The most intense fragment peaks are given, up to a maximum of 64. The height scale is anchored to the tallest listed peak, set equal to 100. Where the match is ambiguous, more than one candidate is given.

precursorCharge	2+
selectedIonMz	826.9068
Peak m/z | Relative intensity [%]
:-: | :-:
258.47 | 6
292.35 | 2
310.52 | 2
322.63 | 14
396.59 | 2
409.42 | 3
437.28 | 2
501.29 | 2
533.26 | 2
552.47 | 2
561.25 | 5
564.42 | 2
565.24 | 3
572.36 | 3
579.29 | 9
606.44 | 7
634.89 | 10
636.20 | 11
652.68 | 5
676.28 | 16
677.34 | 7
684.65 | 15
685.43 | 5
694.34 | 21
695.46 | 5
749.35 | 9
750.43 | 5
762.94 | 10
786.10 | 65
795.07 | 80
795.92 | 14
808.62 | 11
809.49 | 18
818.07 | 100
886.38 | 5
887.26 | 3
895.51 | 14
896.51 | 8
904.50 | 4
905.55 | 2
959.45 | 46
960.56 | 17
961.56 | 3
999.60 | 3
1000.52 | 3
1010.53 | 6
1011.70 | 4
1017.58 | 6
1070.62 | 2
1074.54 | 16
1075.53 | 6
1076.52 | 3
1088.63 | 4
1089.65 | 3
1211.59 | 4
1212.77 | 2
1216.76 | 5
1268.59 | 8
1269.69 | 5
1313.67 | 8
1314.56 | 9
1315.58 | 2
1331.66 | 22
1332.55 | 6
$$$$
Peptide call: EGVVGHDPILAQDM(ox)R
How sure: 99%
Molecular formula: C69H113N21O24S
Theoretical neutral mass: 1651.7988 Da
Precursor error: +0.1 ppm
Matched intensity: 59%
Bonds covered: 10 of 14
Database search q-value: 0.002
From protein: NAD(P)H-quinone oxidoreductase chain 5 (ndhF, Q55429)
Cleavage: one end was not made by the enzyme
Residues the ladder does not order: E1-V3, P8-I9, M14-R15
Ions assigned:
| m/z | ion |
|---|---|
| 437.28 | y3 |
| 565.24 | y4 |
| 636.20 | y5 |
| 749.35 | y6 |
| 959.45 | y8 |
| 1074.54 | y9 |
| 1211.59 | y10 |
| 606.44 | y10(2+) |
| 1268.59 | y11 |
| 634.89 | y11(2+) |
| 684.65 | y12(2+) |
| 579.29 | b6 |
| 694.34 | b7 |
| 904.50 | b9 |
| 1017.58 | b10 |
| 1088.63 | b11 |
| 1216.76 | b12 |
| 1331.66 | b13 |
| 561.25 | b6-H2O |
| 676.28 | b7-H2O |
| 886.38 | b9-H2O |
| 999.60 | b10-H2O |
| 1070.62 | b11-H2O |
| 1313.67 | b13-H2O |
| 1314.56 | b13-NH3 |
| 818.07 | precursor-H2O(2+) |
| 677.34 | b7-H2O 13C |
| 695.46 | b7 13C |
| 750.43 | y6 13C |
| 887.26 | b9-H2O 13C |
| 905.55 | b9 13C |
| 960.56 | y8 13C |
| 1075.53 | y9 13C |
| 1089.65 | b11 13C |
| 1212.77 | y10 13C |
| 1269.69 | y11 13C |
| 1315.58 | b13-NH3 13C |
| 1332.55 | b13 13C |

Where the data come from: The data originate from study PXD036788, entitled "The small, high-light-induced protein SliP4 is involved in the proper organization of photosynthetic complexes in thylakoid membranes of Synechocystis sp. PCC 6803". Sample organism: Synechocystis sp. PCC 6803. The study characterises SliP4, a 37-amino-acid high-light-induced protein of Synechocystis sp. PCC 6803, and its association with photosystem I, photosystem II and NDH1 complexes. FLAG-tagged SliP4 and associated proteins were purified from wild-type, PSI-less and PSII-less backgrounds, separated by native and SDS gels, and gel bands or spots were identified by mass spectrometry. Protease: trypsin. MS used: LTQ Orbitrap Velos. Expect fragment mass errors of up to 0.5 m/z.